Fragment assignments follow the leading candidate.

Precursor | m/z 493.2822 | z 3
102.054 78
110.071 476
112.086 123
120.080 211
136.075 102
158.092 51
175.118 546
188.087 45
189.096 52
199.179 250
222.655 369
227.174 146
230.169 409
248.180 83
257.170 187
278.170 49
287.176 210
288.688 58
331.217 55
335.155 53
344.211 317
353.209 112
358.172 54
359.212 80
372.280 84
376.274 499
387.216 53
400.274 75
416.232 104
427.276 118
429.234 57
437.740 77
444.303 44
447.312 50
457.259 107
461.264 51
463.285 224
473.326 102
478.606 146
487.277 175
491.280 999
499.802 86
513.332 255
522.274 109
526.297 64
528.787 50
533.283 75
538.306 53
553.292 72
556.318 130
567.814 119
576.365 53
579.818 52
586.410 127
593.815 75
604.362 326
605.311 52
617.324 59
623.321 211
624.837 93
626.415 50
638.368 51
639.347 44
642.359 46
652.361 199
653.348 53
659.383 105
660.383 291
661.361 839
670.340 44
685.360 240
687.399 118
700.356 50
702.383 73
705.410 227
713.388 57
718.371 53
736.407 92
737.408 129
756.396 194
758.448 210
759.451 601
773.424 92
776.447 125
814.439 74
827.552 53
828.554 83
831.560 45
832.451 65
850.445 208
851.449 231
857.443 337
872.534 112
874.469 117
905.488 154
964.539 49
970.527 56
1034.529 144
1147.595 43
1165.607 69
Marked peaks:
* 175.118 = y1 +R
* 331.217 = y2 +R
* 444.303 = y3 +L
* 222.655 = y3^2
* 287.176 = y4^2 +E
* 702.383 = y5 +E
* 773.424 = y6 +A
* 387.216 = y6^2
* 874.469 = y7 +T
* 437.740 = y7^2
* 567.814 = y9^2 +FI
* 344.211 = b1 +(+229.16)-N
* 491.280 = b2 +F
* 604.362 = b3 +I
* 705.410 = b4 +T
* 776.447 = b5 +A
* 905.488 = b6 +E
* 1034.529 = b7 +E
* 652.361 = b9^2 +LR
* 158.092 = y1-17
* 427.276 = y3-17
* 556.318 = y4-17
* 278.170 = y4-18^2
* 685.360 = y5-17
* 756.396 = y6-17
* 857.443 = y7-17
* 970.527 = y8-17
* 687.399 = b4-18
* 463.285 = a2
* 576.365 = a3
* 487.277 = p-18^3
* 102.054 = E immonium
* 112.086 = R-17 immonium
* 120.080 = F immonium
* 230.169 = whole tag
Peptide: (+229.16)-NFITAEELRR
Probability: 0.99
Mods: a TMT 6/10/11-plex tag on the N-terminus
Monoisotopic mass: 1476.8252 Da
Mass error: -0.3 ppm
Bond coverage: 9 of 9
Protein: Actinin alpha 4 (ACTN4, A0ABI8AA22)
Protein's organism: Felis catus
Observed mass: 1476.825 Da
Order not shown by the fragments: none

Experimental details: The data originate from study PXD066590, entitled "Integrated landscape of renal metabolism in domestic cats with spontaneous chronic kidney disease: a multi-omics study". Sampled organism(s): Felis catus. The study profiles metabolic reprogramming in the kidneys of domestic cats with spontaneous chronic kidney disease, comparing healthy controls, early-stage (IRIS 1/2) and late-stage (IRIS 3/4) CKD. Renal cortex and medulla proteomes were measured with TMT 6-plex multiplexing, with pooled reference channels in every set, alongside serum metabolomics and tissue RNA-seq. Sample details: material: kidney cortex. The digesting enzyme was trypsin. Instrument of acquisition: Orbitrap Fusion Lumos.